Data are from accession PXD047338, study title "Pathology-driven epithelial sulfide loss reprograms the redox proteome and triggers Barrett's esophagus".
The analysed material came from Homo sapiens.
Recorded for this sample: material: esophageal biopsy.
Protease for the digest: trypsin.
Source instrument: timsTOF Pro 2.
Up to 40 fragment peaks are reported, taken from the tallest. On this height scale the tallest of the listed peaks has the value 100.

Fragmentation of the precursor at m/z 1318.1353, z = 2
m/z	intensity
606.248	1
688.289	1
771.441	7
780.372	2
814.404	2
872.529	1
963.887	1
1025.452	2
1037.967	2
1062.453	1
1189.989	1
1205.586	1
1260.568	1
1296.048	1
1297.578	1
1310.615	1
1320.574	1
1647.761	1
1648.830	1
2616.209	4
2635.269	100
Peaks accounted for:
771.441 y7
1205.586 y11
606.248 b5
688.289 b6-NH3
2635.269 precursor
First choice: EFSNQVVGQVNVEM[+15.9949]DATPGIDLTR (confidence 60%)
Observed mass: 2634.256 Da